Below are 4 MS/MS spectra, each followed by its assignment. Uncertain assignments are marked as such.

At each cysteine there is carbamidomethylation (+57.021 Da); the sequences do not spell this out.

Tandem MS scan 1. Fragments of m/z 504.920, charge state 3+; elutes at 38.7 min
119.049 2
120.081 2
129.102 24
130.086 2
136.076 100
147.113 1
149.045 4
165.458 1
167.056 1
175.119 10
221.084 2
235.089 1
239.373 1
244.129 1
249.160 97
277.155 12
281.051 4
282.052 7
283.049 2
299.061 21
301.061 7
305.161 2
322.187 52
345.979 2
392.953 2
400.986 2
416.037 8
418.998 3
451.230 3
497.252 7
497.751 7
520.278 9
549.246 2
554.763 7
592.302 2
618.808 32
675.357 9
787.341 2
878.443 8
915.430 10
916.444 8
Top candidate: YLKDWAREEFR [probable, 90%]
Modified residues: none
Molecular formula: C70H101N19O19
Calculated monoisotopic mass: 1511.7521 Da
Protein match: LYR motif-containing protein 2 (LYRM2, Q9NU23)
Location: 44-54
Precursor neutral mass: 1511.738 Da
Order not fixed by the main ion series: W5-E8
Matched peaks: 120.081 is immonium F; 136.076 is immonium Y; 175.119 is y1; 244.129 is internal KD; 249.160 is a2; 277.155 is b2; 305.161 is y2-17; 322.187 is y2; 451.230 is y3; 497.252 is y7^2; 497.751 is y7^2+i; 520.278 is b4; 554.763 is y8^2; 618.808 is y9^2; 675.357 is y10^2

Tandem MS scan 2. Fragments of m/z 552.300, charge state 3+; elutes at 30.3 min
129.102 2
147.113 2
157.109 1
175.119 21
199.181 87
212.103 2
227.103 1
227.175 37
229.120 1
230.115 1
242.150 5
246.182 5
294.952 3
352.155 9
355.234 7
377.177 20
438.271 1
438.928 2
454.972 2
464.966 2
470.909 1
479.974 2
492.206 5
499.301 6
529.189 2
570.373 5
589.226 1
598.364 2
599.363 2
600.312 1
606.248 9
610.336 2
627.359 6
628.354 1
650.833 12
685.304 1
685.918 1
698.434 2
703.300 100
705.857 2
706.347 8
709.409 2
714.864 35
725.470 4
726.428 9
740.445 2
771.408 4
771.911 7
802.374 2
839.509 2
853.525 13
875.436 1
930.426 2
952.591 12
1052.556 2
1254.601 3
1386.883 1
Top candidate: ILQTIRQVPNDSDR [secure, 99%]
Modified residues: none
Molecular formula: C69H119N23O24
Calculated monoisotopic mass: 1653.8798 Da
Protein match: LYR motif-containing protein 2 (LYRM2, Q9NU23)
Location: 29-42
Precursor neutral mass: 1653.878 Da
Order not fixed by the main ion series: I5-R6, S12-D13
Matched peaks: 157.109 is y1-18; 175.119 is y1; 199.181 is a2; 212.103 is internal PN; 227.175 is b2; 230.115 is internal QT; 242.150 is internal LQ; 352.155 is y6^2; 355.234 is b3; 377.177 is y3; 438.271 is b4-18; 492.206 is y4; 499.301 is internal QTIR; 529.189 is internal PNDSD; 589.226 is y5-17; 600.312 is y10^2; 606.248 is y5; 650.833 is y11^2; 703.300 is y6; 705.857 is y12-18^2; 706.347 is y12-17^2; 714.864 is y12^2; 725.470 is b6; 771.408 is y13^2; 771.911 is y13^2+i; 802.374 is y7; 853.525 is b7; 930.426 is y8; 952.591 is b8

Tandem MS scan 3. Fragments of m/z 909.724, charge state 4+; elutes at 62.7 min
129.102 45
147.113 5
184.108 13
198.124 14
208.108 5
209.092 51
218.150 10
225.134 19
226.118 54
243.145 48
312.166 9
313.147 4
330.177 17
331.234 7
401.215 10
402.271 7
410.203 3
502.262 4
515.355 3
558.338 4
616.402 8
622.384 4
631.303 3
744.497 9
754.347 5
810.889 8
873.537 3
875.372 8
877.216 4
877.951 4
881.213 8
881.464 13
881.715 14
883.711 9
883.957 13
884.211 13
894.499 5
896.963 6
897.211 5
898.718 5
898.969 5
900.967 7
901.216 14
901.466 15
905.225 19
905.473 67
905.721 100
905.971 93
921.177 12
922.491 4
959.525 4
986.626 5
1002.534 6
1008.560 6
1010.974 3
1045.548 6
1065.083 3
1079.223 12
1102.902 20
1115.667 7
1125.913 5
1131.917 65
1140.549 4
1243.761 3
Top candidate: NKSATEEDTIRMMITQGNMQLKELEKTLALAK [secure, 99%]
Modified residues: none
Molecular formula: C153H267N43O52S3
Calculated monoisotopic mass: 3634.8732 Da
Protein match: LYR motif-containing protein 2 (LYRM2, Q9NU23)
Location: 56-87
Precursor neutral mass: 3634.867 Da
Order not fixed by the main ion series: T9-M13, T15-N18, M19-L21
Matched peaks: 129.102 is y1-18; 147.113 is y1; 218.150 is y2; 225.134 is b2-18; 226.118 is b2-17; 243.145 is b2; 312.166 is b3-18; 313.147 is b3-17; 330.177 is b3; 331.234 is y3; 401.215 is b4; 402.271 is y4; 502.262 is b5; 515.355 is y5; 558.338 is y10^2; 616.402 is y6; 622.384 is y11^2; 631.303 is b6; 744.497 is y7; 754.347 is b13^2; 810.889 is b14^2; 873.537 is y8; 875.372 is b8; 881.213 is y31^4; 881.464 is y31^4+i; 881.715 is y31^4+2i; 905.225 is prec-18^4; 905.473 is prec-17^4; 905.721 is prec-17^4+i; 905.971 is prec-17^4+2i; 921.177 is y24^3; 959.525 is y25^3; 986.626 is y9; 1002.534 is y26^3; 1008.560 is y18^2; 1010.974 is b18^2; 1045.548 is y27^3; 1079.223 is y28^3; 1102.902 is y29^3; 1115.667 is y10; 1131.917 is y30^3; 1243.761 is y11

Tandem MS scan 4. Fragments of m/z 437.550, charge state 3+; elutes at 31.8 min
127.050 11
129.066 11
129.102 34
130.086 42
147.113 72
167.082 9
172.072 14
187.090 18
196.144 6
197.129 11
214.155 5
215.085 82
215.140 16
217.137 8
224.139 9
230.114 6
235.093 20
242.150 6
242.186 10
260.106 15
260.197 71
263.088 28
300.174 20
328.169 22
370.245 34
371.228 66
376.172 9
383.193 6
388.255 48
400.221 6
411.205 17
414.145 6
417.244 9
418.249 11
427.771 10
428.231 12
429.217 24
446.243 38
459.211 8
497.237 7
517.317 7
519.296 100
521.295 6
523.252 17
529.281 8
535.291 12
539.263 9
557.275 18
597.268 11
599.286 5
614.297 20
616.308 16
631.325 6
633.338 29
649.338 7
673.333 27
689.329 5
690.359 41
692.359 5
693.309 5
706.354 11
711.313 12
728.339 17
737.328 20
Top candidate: MMITQGNM[Oxidation]QLK [uncertain, 50%]; else M[Oxidation]MITQGNMQLK [outside chance, 25%]; else MM[Oxidation]ITQGNMQLK [outside chance, 10%]
Same sequence; the site is what is uncertain.
Protein match: LYR motif-containing protein 2 (LYRM2, Q9NU23)
Location: 67-77
Precursor neutral mass: 1309.628 Da
Matched peaks (first sequence): 129.102 is y1-18; 130.086 is y1-17; 147.113 is y1; 235.093 is a2; 242.186 is y2-18; 260.197 is y2; 263.088 is b2; 370.245 is y3-18; 371.228 is y3-17; 376.172 is b3; 388.255 is y3; 400.221 is internal ITQG; 459.211 is b4-18; 535.291 is y4; 649.338 is y5; 689.329 is y6-17; 706.354 is y6

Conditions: organism=Homo sapiens. Protease: trypsin. The spectra were recorded with HCD fragmentation.